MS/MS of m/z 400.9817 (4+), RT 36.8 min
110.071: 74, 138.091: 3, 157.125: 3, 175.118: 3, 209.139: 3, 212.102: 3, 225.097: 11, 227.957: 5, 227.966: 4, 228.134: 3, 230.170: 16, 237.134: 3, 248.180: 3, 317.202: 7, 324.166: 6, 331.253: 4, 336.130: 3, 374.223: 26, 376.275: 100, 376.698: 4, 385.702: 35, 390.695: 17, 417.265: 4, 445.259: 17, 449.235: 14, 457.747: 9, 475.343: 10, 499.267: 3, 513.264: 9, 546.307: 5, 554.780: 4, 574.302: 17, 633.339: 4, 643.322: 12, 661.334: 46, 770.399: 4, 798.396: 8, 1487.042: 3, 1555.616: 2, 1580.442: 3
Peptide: [+229.1629]-SGAESHVQTVK[+229.1629] - 0.99
Modified residues: a TMT 6/10/11-plex tag on the N-terminus and a TMT 6/10/11-plex tag on K11
Elemental formula: C63[13C]8H119N17[15N]2O22
Calculated monoisotopic mass: 1599.8986 Da
Mass error: -0.6 ppm
Backbone bonds with an ion: 10 of 10
Precursor neutral mass: 1599.898 Da
Order not fixed by the main ion series: none
Explained peaks: 110.071 [H immonium]; 209.139 [internal HV-CO]; 225.097 [internal SH]; 228.134 [internal VQ]; 230.170 [tag ion]; 237.134 [internal HV]; 317.202 [b1]; 324.166 [internal SHV]; 374.223 [b2]; 376.275 [y1]; 390.695 [b6-H2O++]; 417.265 [a3]; 445.259 [b3]; 449.235 [b7++]; 475.343 [y2]; 513.264 [b8++]; 546.307 [a4]; 554.780 [b9-H2O++]; 574.302 [b4]; 633.339 [a5]; 643.322 [b5-H2O]; 661.334 [b5]; 770.399 [a6]; 798.396 [b6]

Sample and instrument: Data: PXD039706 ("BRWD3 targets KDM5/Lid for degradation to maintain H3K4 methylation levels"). Sample species: Drosophila melanogaster. Experimental condition: material: embryos; time: 18-24 h after egg laying; extract: anti-HA immunoprecipitation; mixed conditions: BRWD3-HA IP and Oregon-R control IP, 3 replicates each. The protein sample was treated with trypsin for digestion. Mass spectrometer: Orbitrap Fusion. Fragmentation method: HCD.